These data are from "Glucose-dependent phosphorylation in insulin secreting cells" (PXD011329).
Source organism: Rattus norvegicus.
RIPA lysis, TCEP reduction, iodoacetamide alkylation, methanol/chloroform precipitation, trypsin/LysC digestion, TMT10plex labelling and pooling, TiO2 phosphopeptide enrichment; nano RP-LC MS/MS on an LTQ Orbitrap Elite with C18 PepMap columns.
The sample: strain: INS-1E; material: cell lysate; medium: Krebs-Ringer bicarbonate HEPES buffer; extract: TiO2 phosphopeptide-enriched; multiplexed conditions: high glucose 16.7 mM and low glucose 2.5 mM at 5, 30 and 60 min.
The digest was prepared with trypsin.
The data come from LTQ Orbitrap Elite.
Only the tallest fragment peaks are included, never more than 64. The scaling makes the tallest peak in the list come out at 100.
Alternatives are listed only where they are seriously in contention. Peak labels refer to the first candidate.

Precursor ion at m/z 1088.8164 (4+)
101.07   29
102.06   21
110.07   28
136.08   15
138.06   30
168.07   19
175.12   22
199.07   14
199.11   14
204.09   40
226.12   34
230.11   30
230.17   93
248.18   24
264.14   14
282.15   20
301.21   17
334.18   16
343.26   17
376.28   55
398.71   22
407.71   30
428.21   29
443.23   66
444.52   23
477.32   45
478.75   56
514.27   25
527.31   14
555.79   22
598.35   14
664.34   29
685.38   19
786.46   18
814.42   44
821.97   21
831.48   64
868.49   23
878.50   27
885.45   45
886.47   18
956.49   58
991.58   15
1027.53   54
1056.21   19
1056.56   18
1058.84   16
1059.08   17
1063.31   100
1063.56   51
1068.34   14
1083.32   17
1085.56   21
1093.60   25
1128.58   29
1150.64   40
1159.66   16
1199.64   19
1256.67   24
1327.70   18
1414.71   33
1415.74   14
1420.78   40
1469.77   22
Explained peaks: 376.28: y1 | 477.32: y2 | 831.48: y6 | 1469.77: y9 | 301.21: b1 | 527.31: b3 | 598.35: b4 | 685.38: b5 | 814.42: b6 | 885.45: b7 | 956.49: b8 | 1027.53: b9 | 1128.58: b10 | 1414.71: b13 | 821.97: y12-H3PO4++ | 878.50: y13-H3PO4++ | 1150.64: y18-H3PO4++ | 1420.78: y23-H3PO4++ | 428.21: int(PTTQ) | 101.07: imm(Q) | 102.06: imm(E) | 230.17: tag ion
Putative peptide: [TMT6plex]-APEASEAAATQASPTTQLSETQVLAAENK[TMT6plex]S[Phospho]PAADTK[TMT6plex], probability 0.85
Theoretical neutral mass: 4351.2041 Da
Precursor mass error: +7.4 ppm
Protein match: Melanoma-associated antigen D1 (Maged2, A0A0G2K8U1)
Protein positions: 72-107
Taxon: Rattus norvegicus
Precursor neutral mass: 4351.236 Da
Order not fixed by the main ion series: P2-E3, Q11-S13, P14-E27, N28-S30, P31-D34